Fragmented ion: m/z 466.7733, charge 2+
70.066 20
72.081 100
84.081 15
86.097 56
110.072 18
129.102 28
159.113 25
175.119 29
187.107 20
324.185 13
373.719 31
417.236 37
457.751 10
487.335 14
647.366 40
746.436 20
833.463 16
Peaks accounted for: 175.12: y1, 487.34: y4, 647.37: y5, 324.19: y5²⁺, 746.44: y6, 373.72: y6²⁺, 833.46: y7, 417.24: y7²⁺, 187.11: b2, 159.11: a2, 72.08: immonium V, 84.08: immonium K-NH3, 86.10: immonium L/I
Best candidate: VSVC(+57.02)ALKR, probable, 90%
Formula: C39H73N13O11S | Theoretical neutral mass: 931.5273 Da | Bond coverage: 5 of 7 | Protein: Zeta toxin domain-containing protein (PP_2343, Q88KE7) | Location: 183-190 | Taxon: Pseudomonas putida

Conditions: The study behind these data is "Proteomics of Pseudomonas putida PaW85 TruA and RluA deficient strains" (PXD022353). Species of origin: Pseudomonas putida KT2440. Sample conditions: strain: PaW85 (KT2440 isogenic); material: whole cells; genotype: wild type; medium: M9 glucose + casamino acids; time: mid-log phase. Enzyme: trypsin. MS used: LTQ Orbitrap XL.